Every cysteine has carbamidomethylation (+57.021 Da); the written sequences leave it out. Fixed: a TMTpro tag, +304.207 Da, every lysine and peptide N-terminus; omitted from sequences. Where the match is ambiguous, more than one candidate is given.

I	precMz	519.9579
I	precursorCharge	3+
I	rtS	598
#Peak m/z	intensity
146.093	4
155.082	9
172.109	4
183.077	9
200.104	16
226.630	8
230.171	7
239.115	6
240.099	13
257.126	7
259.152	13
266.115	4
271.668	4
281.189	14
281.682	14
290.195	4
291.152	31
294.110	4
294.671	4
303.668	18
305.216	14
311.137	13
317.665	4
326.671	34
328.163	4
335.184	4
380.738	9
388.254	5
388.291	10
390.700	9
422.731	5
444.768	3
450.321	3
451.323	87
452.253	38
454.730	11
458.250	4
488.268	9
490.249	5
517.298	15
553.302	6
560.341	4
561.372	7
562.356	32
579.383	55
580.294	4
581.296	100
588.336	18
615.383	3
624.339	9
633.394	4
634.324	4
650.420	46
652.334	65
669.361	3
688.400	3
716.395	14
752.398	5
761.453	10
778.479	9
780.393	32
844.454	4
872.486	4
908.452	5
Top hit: M[Oxidation]EAQQAQK
Est. probability: 99%
Mods: oxidation on M1
Elemental formula: C53[13C]14H114N14[15N]4O21S
Theoretical neutral mass: 1556.8478 Da
Error: +2.6 ppm
Matched intensity: 68%
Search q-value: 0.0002
From protein: A-kinase anchor protein 12 (AKAP12, Q02952)
Neutral mass: 1556.852 Da
Residues the ladder does not order: none
Identified fragments:
* 172.109 = internal-AQ-CO
* 200.104 = internal-AQ
* 257.126 = internal-QQ
* 281.682 = y2-NH3 2+
* 290.195 = y2 2+
* 305.216 = intact tag
* 328.163 = internal-AQQ
* 451.323 = y1
* 452.253 = b1
* 517.298 = b2-CH4SO
* 553.302 = a2
* 561.372 = y2-H2O
* 562.356 = y2-NH3
* 579.383 = y2
* 581.296 = b2
* 588.336 = b3-CH4SO
* 624.339 = a3
* 633.394 = y3-NH3
* 634.324 = b3-H2O
* 650.420 = y3
* 652.334 = b3
* 716.395 = b4-CH4SO
* 752.398 = a4
* 761.453 = y4-NH3
* 778.479 = y4
* 780.393 = b4
* 844.454 = b5-CH4SO
* 908.452 = b5

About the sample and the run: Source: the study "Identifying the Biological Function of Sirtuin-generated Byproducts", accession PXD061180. Taxon: Homo sapiens. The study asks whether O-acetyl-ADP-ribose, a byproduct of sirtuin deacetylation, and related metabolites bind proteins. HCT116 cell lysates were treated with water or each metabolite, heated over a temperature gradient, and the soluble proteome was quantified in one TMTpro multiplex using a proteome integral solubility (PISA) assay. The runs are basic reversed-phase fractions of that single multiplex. Digestion enzyme: trypsin. Instrument used: Orbitrap Fusion Lumos. Fragmentation used: HCD.